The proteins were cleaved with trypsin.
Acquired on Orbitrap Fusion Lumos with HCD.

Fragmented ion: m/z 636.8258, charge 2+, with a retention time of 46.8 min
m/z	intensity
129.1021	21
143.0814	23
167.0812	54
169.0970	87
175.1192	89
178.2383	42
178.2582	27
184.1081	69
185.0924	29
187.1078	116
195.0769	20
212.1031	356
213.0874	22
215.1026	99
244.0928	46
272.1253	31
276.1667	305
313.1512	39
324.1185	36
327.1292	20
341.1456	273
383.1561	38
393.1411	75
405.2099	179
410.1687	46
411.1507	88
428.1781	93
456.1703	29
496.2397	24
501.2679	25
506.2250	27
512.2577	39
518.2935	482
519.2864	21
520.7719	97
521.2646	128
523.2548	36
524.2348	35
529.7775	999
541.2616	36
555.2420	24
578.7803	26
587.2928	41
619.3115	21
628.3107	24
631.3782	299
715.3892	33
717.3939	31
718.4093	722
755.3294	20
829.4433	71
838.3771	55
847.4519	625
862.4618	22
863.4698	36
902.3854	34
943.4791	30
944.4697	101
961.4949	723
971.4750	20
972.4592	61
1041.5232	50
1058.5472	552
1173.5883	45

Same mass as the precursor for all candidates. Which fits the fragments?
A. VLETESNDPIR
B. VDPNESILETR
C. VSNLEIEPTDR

Answer B: VDPNESILETR.

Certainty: 99%
Annotated peaks: y9^2 529.7775, y8 961.4949, y6 718.4093, y7 847.4519, y9 1058.5472, y4 518.2935, int PN 212.1031, y2 276.1667, y5 631.3782, int PNE 341.1456, y3 405.2099, y9-NH3^2 521.2646, a2 187.1078, y8-NH3 944.4697, b2 215.1026, y9-H2O^2 520.7719, int PNES 428.1781, y1 175.1192, y7-H2O 829.4433, int PN-CO 184.1081, y9-NH3 1041.5232, int NE 244.0928, y10^2 587.2928, int PNESI 541.2616, y8-H2O 943.4791, int DPNE 456.1703, int DP-CO 185.0924, y10-NH3^2 578.7803, y4-NH3 501.2679, parent-NH3^2 628.3107, b5 555.2420, int DP 213.0874, int DPN 327.1292